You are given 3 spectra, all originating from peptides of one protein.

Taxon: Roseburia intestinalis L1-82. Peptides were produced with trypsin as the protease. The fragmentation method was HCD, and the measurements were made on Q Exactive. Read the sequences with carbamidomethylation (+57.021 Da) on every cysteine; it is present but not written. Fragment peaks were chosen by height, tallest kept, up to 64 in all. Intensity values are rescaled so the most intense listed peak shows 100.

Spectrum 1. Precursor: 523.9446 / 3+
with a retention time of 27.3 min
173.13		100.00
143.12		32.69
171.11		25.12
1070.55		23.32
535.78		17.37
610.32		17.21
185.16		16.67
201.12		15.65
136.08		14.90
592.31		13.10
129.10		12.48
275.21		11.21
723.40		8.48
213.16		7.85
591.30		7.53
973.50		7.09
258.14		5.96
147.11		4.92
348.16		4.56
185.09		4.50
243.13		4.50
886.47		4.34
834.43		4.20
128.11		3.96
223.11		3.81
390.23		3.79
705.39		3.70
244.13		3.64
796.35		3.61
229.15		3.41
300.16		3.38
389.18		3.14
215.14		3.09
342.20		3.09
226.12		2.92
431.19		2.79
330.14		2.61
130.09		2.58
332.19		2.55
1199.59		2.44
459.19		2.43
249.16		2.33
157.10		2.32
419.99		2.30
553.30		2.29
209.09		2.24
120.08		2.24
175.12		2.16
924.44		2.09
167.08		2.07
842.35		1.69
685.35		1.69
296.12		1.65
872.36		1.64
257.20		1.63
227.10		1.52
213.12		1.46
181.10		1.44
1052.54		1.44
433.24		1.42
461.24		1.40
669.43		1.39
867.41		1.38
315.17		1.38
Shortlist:
1. SLGLEPSYLGYDKK, 99%
Peak identities:
129.10	y1-H2O
130.09	y1-NH3
136.08	imm Y
143.12	internal LG-CO
147.11	y1
157.10	internal PS-CO
167.08	internal PS-H2O
171.11	internal LG
173.13	a2
185.09	internal PS
201.12	b2
209.09	internal EP-H2O
215.14	internal LE-CO
227.10	internal EP
243.13	internal LE
244.13	internal DK
257.20	y2-H2O
258.14	b3
275.21	y2
300.16	internal GLE
330.14	internal PSY-H2O
348.16	internal PSY
390.23	y3
461.24	internal PSYL
535.78	y9²⁺
553.30	y4
591.30	y10-H2O²⁺
592.31	y5-H2O
610.32	y5
685.35	y12²⁺
705.39	y6-H2O
723.40	y6
886.47	y7
973.50	y8
1052.54	y9-H2O
1070.55	y9
1199.59	y10

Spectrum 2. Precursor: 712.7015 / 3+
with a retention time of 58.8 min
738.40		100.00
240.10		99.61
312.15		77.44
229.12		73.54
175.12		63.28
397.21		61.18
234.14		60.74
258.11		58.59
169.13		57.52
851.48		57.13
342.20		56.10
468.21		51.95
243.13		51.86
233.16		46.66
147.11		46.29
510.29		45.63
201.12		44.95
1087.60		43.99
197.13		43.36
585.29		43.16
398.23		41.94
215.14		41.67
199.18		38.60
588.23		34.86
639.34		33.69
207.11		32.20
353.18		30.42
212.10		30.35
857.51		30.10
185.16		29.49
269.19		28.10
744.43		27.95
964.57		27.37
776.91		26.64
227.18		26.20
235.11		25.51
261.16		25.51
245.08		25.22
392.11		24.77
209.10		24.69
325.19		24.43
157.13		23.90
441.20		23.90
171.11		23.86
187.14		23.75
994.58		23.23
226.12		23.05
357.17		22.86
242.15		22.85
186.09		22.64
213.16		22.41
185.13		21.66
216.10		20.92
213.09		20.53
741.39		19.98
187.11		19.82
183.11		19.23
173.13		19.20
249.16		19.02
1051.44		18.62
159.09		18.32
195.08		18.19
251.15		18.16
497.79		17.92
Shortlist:
1. EQIDVPVDEM[+15.9949]LIVELYSK, 99%
Peak identities:
147.11	y1
234.14	y2
240.10	b2-H2O
258.11	b2
312.15	internal DVP
342.20	internal IVE
353.18	b3-H2O
357.17	internal QID
392.11	internal DEM[+15.9949]
397.21	y3
441.20	internal PVDE
468.21	b4-H2O
510.29	y4
585.29	b5
588.23	internal PVDEM[+15.9949]
639.34	y5
738.40	y6
851.48	y7
964.57	y8

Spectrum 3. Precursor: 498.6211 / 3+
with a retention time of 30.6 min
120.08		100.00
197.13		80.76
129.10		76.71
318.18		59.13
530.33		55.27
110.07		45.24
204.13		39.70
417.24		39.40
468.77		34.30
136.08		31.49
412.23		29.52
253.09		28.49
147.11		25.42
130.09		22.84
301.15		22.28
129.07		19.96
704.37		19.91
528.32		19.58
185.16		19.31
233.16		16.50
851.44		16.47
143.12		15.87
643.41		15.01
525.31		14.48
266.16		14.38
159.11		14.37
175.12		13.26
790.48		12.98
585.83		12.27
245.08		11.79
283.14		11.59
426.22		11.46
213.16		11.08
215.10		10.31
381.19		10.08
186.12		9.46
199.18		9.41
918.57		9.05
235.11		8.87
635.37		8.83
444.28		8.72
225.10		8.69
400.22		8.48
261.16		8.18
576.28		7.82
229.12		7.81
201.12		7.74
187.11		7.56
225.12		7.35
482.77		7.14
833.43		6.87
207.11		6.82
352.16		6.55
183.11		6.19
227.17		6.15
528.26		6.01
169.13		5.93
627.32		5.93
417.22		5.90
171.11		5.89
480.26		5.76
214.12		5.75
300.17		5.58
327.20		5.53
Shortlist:
1. [-17.0265]-QIVDHKFILVNGK, 99%
Peak identities:
110.07	imm H
120.08	imm F
129.10	y1-H2O
130.09	y1-NH3
147.11	y1
185.16	internal IV-CO
186.12	y2-H2O
187.11	y2-NH3
197.13	a2
199.18	internal IL-CO
204.13	y2
207.11	b2-H2O
213.16	internal IV
214.12	internal VN
215.10	internal VD
225.10	internal DH-CO
225.12	b2
227.17	internal IL
233.16	internal FI-CO
253.09	internal DH
261.16	internal FI
266.16	internal HK
300.17	y3-H2O
301.15	y3-NH3
318.18	y3
327.20	internal LVN
352.16	internal VDH
381.19	internal DHK
400.22	y4-NH3
417.22	b7-H2O²⁺
417.24	y4
426.22	b7²⁺
480.26	internal VDHK
482.77	b8²⁺
528.26	internal DHKF
528.32	y9²⁺
530.33	y5
576.28	b5
585.83	y10²⁺
635.37	y11²⁺
643.41	y6
704.37	b6
790.48	y7
833.43	b7-H2O
851.44	b7
918.57	y8

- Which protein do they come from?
  Small ribosomal subunit protein uS4 (rpsD, C7GCX6).

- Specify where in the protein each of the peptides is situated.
  SLGLEPSYLGYDKK (14-27), QIVDHKFILVNGK (107-119), EQIDVPVDEMLIVELYSK (180-197).

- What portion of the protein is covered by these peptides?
  The protein has 197 residues and they cover 45 of them (23%).